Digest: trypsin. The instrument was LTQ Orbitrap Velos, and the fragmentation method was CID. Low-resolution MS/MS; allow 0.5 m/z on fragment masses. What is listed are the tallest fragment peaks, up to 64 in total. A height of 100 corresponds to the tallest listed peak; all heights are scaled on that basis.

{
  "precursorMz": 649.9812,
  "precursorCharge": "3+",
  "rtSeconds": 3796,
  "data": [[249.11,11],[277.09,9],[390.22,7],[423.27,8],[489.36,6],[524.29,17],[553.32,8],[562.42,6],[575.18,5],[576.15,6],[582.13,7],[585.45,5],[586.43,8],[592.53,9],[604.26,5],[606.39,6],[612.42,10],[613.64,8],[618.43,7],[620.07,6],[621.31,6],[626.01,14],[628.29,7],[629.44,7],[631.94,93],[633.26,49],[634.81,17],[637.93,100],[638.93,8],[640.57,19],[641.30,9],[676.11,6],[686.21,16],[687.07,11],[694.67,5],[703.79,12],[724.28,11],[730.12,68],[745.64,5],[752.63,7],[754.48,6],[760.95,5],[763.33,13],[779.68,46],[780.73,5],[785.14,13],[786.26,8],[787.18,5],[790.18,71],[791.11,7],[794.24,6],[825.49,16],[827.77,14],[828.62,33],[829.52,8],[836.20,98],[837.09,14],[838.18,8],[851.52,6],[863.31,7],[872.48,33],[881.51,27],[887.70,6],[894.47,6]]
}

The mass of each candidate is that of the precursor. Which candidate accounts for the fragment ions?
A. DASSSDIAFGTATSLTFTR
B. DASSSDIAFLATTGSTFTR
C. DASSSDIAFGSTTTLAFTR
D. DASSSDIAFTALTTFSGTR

A (DASSSDIAFGTATSLTFTR). For the b and y ions, the match counts are 9 for A, 7 for B, 6 for C and 5 for D.

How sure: secure
Annotation:
423.27	y3
524.29	y4
724.28	y6
825.49	y7
881.51	y17(2+)
894.47	b9
562.42	b12(2+)
763.33	b16(2+)
592.53	y11-H2O(2+)
703.79	b15-H2O(2+)